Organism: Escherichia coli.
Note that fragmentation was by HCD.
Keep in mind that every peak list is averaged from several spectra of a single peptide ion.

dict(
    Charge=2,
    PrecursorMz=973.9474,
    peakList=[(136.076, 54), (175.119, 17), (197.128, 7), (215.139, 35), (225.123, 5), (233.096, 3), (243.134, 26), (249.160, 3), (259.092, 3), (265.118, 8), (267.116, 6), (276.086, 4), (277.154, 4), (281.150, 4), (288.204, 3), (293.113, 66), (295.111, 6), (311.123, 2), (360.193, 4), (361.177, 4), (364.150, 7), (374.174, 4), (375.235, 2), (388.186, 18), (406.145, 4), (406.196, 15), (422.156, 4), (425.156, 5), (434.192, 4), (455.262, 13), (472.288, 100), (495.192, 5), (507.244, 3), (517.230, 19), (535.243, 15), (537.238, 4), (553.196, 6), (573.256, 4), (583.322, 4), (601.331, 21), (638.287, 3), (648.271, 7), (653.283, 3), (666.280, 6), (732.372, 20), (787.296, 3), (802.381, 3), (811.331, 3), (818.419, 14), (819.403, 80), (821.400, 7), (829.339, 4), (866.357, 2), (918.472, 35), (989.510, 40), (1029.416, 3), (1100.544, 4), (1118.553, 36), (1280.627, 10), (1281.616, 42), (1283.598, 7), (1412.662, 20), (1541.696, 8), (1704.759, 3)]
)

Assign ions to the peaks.
136.076 (imm Y), 175.119 (y1+), 215.139 (a2+), 225.123 (b2-H2O+), 243.134 (b2+), 249.160 (IY-CO internal), 265.118 (YE-CO internal), 267.116 (MY-CO internal), 277.154 (IY internal), 288.204 (y2+), 293.113 (YE internal), 295.111 (MY internal), 364.150 (YEA internal), 375.235 (y3+), 388.186 (b3-H2O+), 406.196 (b3+), 455.262 (y4-NH3+), 472.288 (y4+), 495.192 (MYEA internal), 507.244 (a4+), 517.230 (b4-H2O+), 535.243 (b4+), 537.238 (IYEM internal), 553.196 (EMYE internal), 583.322 (y5-H2O+), 601.331 (y5+), 638.287 (a5+), 648.271 (b5-H2O+), 666.280 (b5+), 732.372 (y6+), 802.381 (y7-NH3+), 811.331 (b6-H2O+), 819.403 (y7+), 829.339 (b6+), 918.472 (y8+), 989.510 (y9+), 1029.416 (b8+), 1100.544 (y10-H2O+), 1118.553 (y10+), 1281.616 (y11+), 1412.662 (y12+), 1541.696 (y13+), 1704.759 (y14+)

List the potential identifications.
EIYEMYEAVSMQ(deam)PSLR
Certainty: 99%

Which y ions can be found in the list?
y1, y2, y3, y4, y5, y6, y7, y8, y9, y10, y11, y12, y13 and y14.

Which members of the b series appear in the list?
b2, b3, b4, b5, b6 and b8.

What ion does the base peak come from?
m/z 472.288 is labelled y4+, which refers to the last 4 residues (PSLR), charge 1+.